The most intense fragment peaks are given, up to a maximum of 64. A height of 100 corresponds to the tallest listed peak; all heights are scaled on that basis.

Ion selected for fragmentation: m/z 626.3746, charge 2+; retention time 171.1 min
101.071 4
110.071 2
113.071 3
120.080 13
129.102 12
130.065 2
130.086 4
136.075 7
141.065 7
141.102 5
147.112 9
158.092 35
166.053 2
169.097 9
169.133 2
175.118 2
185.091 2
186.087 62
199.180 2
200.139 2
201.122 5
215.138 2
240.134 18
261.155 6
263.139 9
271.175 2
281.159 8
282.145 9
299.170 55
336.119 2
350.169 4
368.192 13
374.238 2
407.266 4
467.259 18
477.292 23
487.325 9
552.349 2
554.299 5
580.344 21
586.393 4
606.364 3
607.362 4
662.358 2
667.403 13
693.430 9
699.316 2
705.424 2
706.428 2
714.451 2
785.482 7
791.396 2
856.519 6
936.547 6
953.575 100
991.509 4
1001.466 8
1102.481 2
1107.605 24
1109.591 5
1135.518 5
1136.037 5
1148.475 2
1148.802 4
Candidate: NAIPAAQVILNK (very high, 99%)
Elemental formula: C56H98N16O16
Calculated monoisotopic mass: 1250.7347 Da
Protein: Superkiller complex protein 3 (SKIC3, Q6PGP7)
Residues: 960-971
Organism: Homo sapiens
Neutral mass: 1250.735 Da
Peaks accounted for: immonium Q 101.07; y1-H2O 129.10; y1-NH3 130.09; internal PA-CO 141.10; y1 147.11; a2 158.09; internal PA 169.10; b2 186.09; internal PAA 240.13; y2 261.16; a3 271.18; b3-H2O 281.16; b3-NH3 282.15; b3 299.17; internal PAAQ 368.19; y3 374.24; b5 467.26; y9 2+ 477.29; y4 487.33; internal PAAQVI 580.34; y5 586.39; y6 714.45; y7 785.48; y8 856.52; y9-NH3 936.55; y9 953.58

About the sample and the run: The sample under study is from Homo sapiens. Experimental condition: fraction: 09. The spectra were recorded with HCD fragmentation.